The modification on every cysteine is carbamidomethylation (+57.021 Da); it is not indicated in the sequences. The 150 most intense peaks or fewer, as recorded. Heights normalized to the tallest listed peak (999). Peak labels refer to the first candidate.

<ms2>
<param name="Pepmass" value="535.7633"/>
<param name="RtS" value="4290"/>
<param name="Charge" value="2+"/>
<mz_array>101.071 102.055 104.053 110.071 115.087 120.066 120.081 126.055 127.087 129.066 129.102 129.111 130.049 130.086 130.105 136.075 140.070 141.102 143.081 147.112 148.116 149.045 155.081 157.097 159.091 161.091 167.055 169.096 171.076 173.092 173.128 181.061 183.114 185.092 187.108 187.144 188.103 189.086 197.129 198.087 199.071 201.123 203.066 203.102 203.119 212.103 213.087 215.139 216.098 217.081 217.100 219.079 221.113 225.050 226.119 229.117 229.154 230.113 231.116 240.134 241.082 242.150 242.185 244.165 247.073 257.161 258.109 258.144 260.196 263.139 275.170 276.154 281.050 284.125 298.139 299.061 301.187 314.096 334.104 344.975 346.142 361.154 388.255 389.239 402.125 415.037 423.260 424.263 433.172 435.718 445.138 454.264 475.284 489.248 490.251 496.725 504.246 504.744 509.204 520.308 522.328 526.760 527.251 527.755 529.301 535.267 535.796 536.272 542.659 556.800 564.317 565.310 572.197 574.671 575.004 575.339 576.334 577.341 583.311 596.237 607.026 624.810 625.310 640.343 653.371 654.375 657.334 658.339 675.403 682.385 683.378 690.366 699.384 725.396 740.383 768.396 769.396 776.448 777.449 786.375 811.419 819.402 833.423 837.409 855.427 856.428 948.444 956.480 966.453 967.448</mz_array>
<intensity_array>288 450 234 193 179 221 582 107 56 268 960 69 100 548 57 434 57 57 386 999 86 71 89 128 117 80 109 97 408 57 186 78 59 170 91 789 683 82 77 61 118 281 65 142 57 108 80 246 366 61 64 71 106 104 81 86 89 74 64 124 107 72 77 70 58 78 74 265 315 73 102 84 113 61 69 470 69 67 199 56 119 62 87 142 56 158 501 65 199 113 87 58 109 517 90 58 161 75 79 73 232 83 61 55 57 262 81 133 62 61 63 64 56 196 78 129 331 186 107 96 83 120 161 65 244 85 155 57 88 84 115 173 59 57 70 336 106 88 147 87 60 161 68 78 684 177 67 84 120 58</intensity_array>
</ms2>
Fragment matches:
104.053: imm. M
129.102: y1-H2O
130.086: y1-NH3
136.075: imm. Y
147.112: y1
148.116: y1 isotope
188.103: a2
198.087: b2-H2O
199.071: b2-NH3
216.098: b2
217.100: b2 isotope
242.185: y2-H2O
260.196: y2
334.104: int. SDM
346.142: int. DMV
423.260: y3
424.263: y3 isotope
433.172: int. SDMV
509.204: int. DMVY
522.328: y4
526.760: prec-H2O++
527.251: prec-NH3++
527.755: prec-NH3++ isotope
653.371: y5
654.375: y5 isotope
768.396: y6
769.396: y6 isotope
837.409: y7-H2O
855.427: y7
856.428: y7 isotope
956.480: y8
Leading candidate: NTSDMVYLK
ID confidence: confident
Theoretical neutral mass: 1069.5114 Da; Intensity explained: 35%; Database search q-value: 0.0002; Taxon: Homo sapiens; Measured neutral mass: 1069.512 Da; Order taken from the database: none
Likely interfering peptide: KCSLPAEEDSVLEK [z=3] - y2 276.154, y3 389.239, b4 489.248, y5 575.339, b6 657.334, y6 690.366, b7 786.375, y7 819.402

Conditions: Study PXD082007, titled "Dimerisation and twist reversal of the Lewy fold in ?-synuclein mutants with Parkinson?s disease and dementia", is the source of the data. The origin of the sample is Homo sapiens. The sample: material: brain; extract: sarkosyl-insoluble fraction; method: label-free LC-MS/MS, Q Exactive Plus. enzyme=trypsin. Dissociation method: HCD.